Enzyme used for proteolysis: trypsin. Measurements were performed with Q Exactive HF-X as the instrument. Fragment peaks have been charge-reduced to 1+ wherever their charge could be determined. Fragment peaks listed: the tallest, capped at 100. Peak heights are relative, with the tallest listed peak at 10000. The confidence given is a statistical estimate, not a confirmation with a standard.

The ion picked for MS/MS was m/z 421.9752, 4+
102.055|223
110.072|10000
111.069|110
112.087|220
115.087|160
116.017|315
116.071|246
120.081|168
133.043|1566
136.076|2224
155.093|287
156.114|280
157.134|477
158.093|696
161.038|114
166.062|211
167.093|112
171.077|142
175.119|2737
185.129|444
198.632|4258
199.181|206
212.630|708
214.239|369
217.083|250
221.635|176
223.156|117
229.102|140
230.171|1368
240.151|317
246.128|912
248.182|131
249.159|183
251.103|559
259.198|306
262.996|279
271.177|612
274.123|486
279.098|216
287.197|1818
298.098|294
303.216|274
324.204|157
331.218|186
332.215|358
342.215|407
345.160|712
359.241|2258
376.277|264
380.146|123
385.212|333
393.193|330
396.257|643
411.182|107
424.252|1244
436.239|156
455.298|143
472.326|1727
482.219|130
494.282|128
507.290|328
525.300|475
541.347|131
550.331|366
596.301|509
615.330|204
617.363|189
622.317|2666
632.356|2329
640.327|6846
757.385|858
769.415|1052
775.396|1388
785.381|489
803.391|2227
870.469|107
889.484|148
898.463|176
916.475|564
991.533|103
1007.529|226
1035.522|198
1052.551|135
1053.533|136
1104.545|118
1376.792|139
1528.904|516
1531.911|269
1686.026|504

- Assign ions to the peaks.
  imm H at 110.072; imm R-NH3 at 112.087; imm C(cam) at 133.043; imm Y at 136.076; internal LA-CO at 157.134; y_1-NH3 at 158.093; y_1 at 175.119; internal LA at 185.129; b_2^2 at 212.630; internal TD at 217.083; intact tag at 230.171; internal C(cam)L-CO at 246.128; internal DY-CO at 251.103; a_1 at 259.198; y_2-NH3 at 271.177; internal C(cam)L at 274.123; internal DY at 279.098; internal HC(cam) at 298.098; y_3-NH3 at 342.215; internal C(cam)LA at 345.160; y_3 at 359.241; internal TDY at 380.146; y_6^2 at 385.212; b_5-H2O^2 at 393.193; a_2 at 396.257; internal IHC(cam) at 411.182; b_2 at 424.252; y_4-NH3 at 455.298; y_4 at 472.326; internal HC(cam)LA at 482.219; b_3-H2O at 507.290; b_3 at 525.300; y_5-NH3 at 615.330; b_4-H2O at 622.317; y_5 at 632.356; b_4 at 640.327; y_6 at 769.415; a_5 at 775.396; b_5-H2O at 785.381; b_5 at 803.391; b_6-H2O at 898.463; b_6 at 916.475; b_7-H2O at 1035.522; b_7 at 1053.533

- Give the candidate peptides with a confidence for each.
  (tmt)-GHTDYIHC(cam)LALR 99%

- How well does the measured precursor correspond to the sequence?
  The calculated value is m/z 421.9752, and the resulting error is -0.1 ppm.

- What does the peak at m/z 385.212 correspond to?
  m/z 385.212 is due to y_6^2, that is, the last 6 residues (HCLALR), charge 2+.

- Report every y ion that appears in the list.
  y1, y3, y4, y5 and y6.

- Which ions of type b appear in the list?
  b2, b3, b4, b5, b6 and b7.